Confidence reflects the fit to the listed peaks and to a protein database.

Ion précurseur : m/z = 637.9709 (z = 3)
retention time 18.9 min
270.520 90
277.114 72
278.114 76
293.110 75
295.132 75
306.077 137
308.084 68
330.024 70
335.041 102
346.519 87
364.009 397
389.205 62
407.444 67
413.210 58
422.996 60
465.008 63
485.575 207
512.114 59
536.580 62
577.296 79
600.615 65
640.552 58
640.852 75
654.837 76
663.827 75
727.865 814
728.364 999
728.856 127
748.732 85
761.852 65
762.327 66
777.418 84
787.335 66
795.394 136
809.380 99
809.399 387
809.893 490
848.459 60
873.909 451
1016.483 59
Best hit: (ac)-SGRTVPHAHPATAEYEF [0.90]
Theoretical neutral mass: 1910.8911 Da | Precursor mass error: -0.1 ppm | Intensity explained: 48% | Cleavages seen: 5 of 16 | From protein: Heat shock protein beta-2 (Hspb2, Q99PR8) | Protein positions: 2-18 | Organism: Mus musculus | Neutral mass: 1910.891 Da
Peak identities: y2-H2O (277.114), y2 (295.132), b7²⁺ (389.205), b11²⁺ (577.296), b13-NH3²⁺ (654.837), b14²⁺ (727.865), b14²⁺ isotope (728.364), b15²⁺ (809.399), b16²⁺ (873.909)

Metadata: The sample was obtained from Mus musculus. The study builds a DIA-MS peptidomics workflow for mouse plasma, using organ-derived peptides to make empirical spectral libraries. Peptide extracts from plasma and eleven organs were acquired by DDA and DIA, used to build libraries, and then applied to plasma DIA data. Sample details: material: muscle; extract: endogenous peptide extract. There was no protease digestion in this experiment. Instrument used: timsTOF HT.